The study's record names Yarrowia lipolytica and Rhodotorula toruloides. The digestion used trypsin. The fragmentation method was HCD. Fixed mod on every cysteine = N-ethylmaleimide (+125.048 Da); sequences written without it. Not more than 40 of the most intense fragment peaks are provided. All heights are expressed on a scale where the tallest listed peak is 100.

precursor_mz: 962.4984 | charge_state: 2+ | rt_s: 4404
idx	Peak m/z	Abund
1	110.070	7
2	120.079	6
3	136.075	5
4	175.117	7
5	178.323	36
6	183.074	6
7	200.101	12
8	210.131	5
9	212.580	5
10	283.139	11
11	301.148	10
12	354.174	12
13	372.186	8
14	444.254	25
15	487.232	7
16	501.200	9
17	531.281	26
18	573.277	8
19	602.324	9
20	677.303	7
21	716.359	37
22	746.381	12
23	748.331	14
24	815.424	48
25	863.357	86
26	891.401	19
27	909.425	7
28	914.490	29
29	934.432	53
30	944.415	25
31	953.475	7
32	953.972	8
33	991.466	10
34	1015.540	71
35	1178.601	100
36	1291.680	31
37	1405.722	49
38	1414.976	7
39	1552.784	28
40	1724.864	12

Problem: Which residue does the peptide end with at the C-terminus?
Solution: Arginine, symbol R.

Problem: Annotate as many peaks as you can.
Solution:
* 175.117 = y1 +R
* 444.254 = y4 +PAT
* 531.281 = y5 +S
* 602.324 = y6 +A
* 716.359 = y7 +N
* 815.424 = y8 +V
* 914.490 = y9 +V
* 1015.540 = y10 +T
* 1178.601 = y11 +Y
* 1291.680 = y12 +L
* 1405.722 = y13 +N
* 1552.784 = y14 +F
* 1724.864 = y16 +TA
* 200.101 = b2 +AQ
* 301.148 = b3 +T
* 372.186 = b4 +A
* 746.381 = b7 +FNL
* 909.425 = b8 +Y
* 183.074 = b2-NH3
* 283.139 = b3-H2O
* 354.174 = b4-H2O
* 953.475 = precursor-H2O²⁺
* 953.972 = precursor-NH3²⁺
* 120.079 = F immonium
* 136.075 = Y immonium

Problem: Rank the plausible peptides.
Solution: AQTAFNLYTVVNASPATR - near certain

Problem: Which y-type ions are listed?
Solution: y1, y4, y5, y6, y7, y8, y9, y10, y11, y12, y13, y14 and y16.